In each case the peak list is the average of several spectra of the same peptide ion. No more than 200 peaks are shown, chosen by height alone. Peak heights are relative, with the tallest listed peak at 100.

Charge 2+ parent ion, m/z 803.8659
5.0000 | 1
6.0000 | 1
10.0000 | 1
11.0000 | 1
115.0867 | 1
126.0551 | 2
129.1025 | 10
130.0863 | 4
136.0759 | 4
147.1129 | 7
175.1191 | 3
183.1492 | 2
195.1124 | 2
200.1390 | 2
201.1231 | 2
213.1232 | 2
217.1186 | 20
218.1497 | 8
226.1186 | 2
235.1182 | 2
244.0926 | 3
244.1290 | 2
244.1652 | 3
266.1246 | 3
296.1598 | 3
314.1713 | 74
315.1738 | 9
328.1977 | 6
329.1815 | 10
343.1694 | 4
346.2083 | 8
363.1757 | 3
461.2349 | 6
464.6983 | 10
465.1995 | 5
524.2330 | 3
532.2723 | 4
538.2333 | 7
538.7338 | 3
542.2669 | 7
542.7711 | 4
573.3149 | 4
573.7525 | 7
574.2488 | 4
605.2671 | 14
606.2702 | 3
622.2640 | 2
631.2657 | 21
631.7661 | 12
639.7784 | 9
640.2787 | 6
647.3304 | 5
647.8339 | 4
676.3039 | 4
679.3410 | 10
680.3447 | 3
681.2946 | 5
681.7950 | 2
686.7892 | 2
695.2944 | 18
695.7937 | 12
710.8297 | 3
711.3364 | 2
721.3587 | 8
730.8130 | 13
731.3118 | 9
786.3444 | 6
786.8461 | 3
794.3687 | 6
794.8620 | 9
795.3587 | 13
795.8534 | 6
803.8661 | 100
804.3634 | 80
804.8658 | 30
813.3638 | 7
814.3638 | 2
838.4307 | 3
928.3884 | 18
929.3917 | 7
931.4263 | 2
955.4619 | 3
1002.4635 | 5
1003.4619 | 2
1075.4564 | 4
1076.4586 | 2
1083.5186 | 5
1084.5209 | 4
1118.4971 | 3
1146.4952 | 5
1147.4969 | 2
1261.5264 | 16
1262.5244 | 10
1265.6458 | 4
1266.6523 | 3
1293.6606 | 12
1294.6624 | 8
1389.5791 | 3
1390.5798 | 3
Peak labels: 803.87 (prec++); 804.36 (prec++ M+1); 804.87 (prec++ M+2); 631.27 (b11++); 928.39 (b8+); 695.29 (b12++); 1261.53 (b11+); 605.27 (b5+); 795.36 (prec-NH3++); 730.81 (b13++); 695.79 (b12++ M+1); 631.77 (b11++ M+1); 129.10 (y1-H2O+); 464.70 (b8++); 679.34 (y6+); 329.18 (y3-NH3+); 1262.52 (b11+ M+1); 794.86 (prec-H2O++); 731.31 (b13++ M+1); 346.21 (y3+); 218.15 (y2+); 147.11 (y1+); 538.23 (b9++); 813.36 (b7+); 929.39 (b8+ M+1); 573.75 (b10++); 795.85 (prec-NH3++ M+1); 461.23 (y4+); 328.20 (y3-H2O+); 794.37 (y7+); 1002.46 (y9+); 1146.50 (b10+); 465.20 (b8++ M+1); 676.30 (b6+); 130.09 (y1-NH3+); 1075.46 (b9+); 532.27 (y5+); 343.17 (b3+); 574.25 (b10++ M+1); 538.73 (b9++ M+1); 606.27 (b5+ M+1); 1389.58 (b12+); 710.83 (y12++); 1118.50 (a10+); 680.34 (y6+ M+1); 244.09 (int. DQ); 1390.58 (b12+ M+1); 1003.46 (y9+ M+1); 814.36 (b7+ M+1); 1147.50 (b10+ M+1); 622.26 (b11-H2O++); 201.12 (y2-NH3+); 1076.46 (b9+ M+1); 931.43 (y8+); 711.34 (y12++ M+1); 200.14 (y2-H2O+)
Call: GERFDAHDFADQAK (prob. 99%)
Mods: none
Molecular formula: C69H99N21O24
Intensity explained: 70%
Residues whose order the peaks leave open: G1-E2, F4-D5

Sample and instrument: Biological source: Escherichia coli. Precursors were fragmented using HCD.